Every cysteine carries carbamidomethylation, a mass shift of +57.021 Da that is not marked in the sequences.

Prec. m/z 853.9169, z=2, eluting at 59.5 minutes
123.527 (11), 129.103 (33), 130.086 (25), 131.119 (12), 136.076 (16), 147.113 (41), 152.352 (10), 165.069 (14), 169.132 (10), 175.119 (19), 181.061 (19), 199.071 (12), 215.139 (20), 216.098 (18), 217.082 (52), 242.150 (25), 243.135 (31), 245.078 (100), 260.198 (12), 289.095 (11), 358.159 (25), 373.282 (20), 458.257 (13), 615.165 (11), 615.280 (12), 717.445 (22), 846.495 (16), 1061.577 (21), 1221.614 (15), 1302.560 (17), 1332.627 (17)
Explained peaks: y(1)-H2O = 129.10, y(1)-NH3 = 130.09, y(1) = 147.11, internal EI-CO = 215.14, internal SQ = 216.10, a(2) = 217.08, internal IQ = 242.15, internal EI = 243.14, b(2) = 245.08, y(2) = 260.20, internal QC = 289.10, b(3) = 358.16, y(3) = 373.28, y(7) = 717.45, y(8) = 846.50, y(10) = 1061.58, y(11) = 1221.61, y(12)-NH3 = 1332.63
Top candidate: DEIQCSQETGSVIIK
Reliability: 0.99
Close rivals: nothing close
Modifications: only the fixed ones
Calculated monoisotopic mass: 1705.8193 Da
Bond coverage: 9 of 14
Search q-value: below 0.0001
Protein: Exoribonuclease 2 (rnb, B4EW02)
Protein's organism: Proteus mirabilis
Neutral mass: 1705.819 Da
Residues the ladder does not order: D1-E2, S6-Q7, T9-V12

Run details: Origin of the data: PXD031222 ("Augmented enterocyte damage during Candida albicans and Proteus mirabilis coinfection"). The study covers Candida albicans and Proteus mirabilis HI4320. Proteolytic enzyme: trypsin. The mass spectrometer was Q Exactive HF.